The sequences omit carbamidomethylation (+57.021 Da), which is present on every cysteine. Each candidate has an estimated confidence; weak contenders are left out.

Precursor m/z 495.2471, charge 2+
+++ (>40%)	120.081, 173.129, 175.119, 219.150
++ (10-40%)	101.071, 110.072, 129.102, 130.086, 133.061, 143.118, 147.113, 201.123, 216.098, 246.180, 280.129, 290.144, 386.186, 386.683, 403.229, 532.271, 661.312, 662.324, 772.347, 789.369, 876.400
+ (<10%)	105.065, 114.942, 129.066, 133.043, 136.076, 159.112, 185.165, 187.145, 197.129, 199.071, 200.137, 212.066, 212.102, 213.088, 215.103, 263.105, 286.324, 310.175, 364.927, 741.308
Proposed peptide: LSQEEIDR
Assignment confidence: likely
Alternative assignments: ISQEEIDR, unlikely
Leucine and isoleucine cannot be told apart here.
Neutral mass: 988.480 Da
Explained peaks (top candidate): imm(Q) = 101.071; a2 = 173.129; y1 = 175.119; b2 = 201.123; y2 = 290.144; y6-H2O++ = 386.186; y3 = 403.229; y4 = 532.271; y5 = 661.312; y6-NH3 = 772.347; y6 = 789.369; y7 = 876.400

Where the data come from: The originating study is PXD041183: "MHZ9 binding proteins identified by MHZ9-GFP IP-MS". The material is from Oryza sativa. Experimental condition: material: etiolated seedlings; treatment: ethylene; dose: 10 μL/L; time: 8 h ethylene, 2-day-old seedlings; extract: GFP-Trap immunoprecipitation. The protease used was trypsin. Source instrument: Q Exactive.